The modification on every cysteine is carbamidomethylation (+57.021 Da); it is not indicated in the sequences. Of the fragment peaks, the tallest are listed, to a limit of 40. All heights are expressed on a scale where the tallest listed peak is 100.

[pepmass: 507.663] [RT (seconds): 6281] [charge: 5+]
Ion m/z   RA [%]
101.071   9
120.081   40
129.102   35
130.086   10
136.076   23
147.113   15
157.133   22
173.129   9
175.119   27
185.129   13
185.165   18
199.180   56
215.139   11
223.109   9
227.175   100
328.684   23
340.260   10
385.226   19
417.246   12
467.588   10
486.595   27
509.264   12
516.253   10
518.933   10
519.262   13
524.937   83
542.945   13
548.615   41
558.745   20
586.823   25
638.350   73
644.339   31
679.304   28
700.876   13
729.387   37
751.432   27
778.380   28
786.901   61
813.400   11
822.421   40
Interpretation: DGKYSQVLAN(+0.98)GLDNKLREDLER
Chance of being right: 90%
Modifications: deamidation on N10; Theoretical neutral mass: 2533.2772 Da; Share of listed intensity explained: 49%; Cleavages seen: 10 of 21; Organism: Homo sapiens
Assignments:
- 101.071: imm Q
- 136.076: imm Y
- 157.133: int(LA-CO)
- 175.119: y1
- 185.129: int(LA)
- 417.246: y3
- 467.588: y11+++
- 486.595: y12+++
- 524.937: y13+++
- 548.615: y14+++
- 586.823: y9++
- 644.339: y10++
- 679.304: b6
- 700.876: y11++
- 729.387: y12++
- 778.380: b7
- 786.901: y13++
- 822.421: y14++

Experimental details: Organism(s): Homo sapiens. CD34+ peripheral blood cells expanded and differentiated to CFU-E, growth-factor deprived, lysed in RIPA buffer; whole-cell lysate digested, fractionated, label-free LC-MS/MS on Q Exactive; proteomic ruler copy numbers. Recorded for this sample: strain: primary erythroid progenitor (CFU-E) cells; material: whole cell lysate; clinical group: healthy donor; treatment: unstimulated, growth factor deprived; method: label-free LC-MS/MS, Q Exactive. Digested with trypsin. Fragmentation was done with HCD.